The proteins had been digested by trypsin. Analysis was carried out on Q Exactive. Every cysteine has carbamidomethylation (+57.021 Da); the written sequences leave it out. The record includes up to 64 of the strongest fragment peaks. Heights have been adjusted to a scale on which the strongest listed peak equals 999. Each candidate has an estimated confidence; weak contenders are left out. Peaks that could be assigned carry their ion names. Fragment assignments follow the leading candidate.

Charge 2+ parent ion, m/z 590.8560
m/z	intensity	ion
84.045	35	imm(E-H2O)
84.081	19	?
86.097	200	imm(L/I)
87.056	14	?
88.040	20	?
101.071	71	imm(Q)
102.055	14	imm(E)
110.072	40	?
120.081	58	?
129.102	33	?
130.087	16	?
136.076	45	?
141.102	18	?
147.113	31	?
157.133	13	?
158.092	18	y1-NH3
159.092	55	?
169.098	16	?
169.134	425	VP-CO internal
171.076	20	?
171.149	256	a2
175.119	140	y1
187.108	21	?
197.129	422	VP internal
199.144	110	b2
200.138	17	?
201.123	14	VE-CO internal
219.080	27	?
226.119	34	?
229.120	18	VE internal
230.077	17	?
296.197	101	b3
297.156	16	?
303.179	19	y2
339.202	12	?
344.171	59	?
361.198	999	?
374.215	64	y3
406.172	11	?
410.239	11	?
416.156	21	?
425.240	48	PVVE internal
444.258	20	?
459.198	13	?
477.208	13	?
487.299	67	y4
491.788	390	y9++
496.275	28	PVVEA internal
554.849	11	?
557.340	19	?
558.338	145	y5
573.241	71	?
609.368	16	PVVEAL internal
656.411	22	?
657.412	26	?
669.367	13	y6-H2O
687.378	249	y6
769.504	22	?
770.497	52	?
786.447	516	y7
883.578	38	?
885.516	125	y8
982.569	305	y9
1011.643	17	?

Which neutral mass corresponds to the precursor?
1179.697 Da, from (m/z − 1.00728) × 2.

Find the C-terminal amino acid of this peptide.
The residue is arginine (R).

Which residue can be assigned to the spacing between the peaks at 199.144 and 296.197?
Gap: 97.053 | Match: proline (P) | Residue mass: 97.053

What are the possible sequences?
1) VVPVVEALAQR: near certain
Probable second peptide in the scan: APQILVLAPTR [z=2] - 169.098 b2, 297.156 b3, 410.239 b4, 444.258 y4, 557.340 y5, 656.411 y6, 769.504 y7